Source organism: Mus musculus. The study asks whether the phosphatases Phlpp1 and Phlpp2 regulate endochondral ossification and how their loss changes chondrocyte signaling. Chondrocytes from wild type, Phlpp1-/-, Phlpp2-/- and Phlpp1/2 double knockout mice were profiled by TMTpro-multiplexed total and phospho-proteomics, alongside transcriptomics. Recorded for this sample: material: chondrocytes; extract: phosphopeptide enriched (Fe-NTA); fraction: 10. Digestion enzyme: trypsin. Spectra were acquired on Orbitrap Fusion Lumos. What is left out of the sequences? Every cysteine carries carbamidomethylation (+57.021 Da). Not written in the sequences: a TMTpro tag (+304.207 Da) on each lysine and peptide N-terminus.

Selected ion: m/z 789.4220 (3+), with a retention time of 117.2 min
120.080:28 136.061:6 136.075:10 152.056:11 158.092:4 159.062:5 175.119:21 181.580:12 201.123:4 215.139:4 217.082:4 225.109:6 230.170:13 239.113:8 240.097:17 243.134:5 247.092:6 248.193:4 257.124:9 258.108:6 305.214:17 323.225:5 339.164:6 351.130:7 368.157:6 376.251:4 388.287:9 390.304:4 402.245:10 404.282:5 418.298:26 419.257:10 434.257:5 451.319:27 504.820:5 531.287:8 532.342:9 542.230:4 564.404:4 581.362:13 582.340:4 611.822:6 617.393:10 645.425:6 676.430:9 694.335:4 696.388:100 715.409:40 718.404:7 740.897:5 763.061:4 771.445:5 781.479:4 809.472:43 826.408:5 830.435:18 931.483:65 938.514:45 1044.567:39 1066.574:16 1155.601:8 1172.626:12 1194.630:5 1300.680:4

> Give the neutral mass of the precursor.
The expression (m/z − 1.00728) × 3 evaluates to 2365.244 Da.

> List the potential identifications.
- LYDIEQQQITDALENIR (confidence 99%)

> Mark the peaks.
b3	696.39
y8	931.48
b5	938.51
b4	809.47
y6	715.41
y9	1044.57
b1	418.30
y1	175.12
y7	830.44
int EQ-H2O	240.10
whole tag	305.21
b6	1066.57
b2	581.36
y10	1172.63
Y immonium	136.08
y3	402.25
int QQ	257.12
y10-NH3	1155.60
y4	531.29
int EQ	258.11
int IE	243.13
b7	1194.63
y1-NH3	158.09
y11	1300.68
int IT	215.14
int TD	217.08
a1	390.30
a4	781.48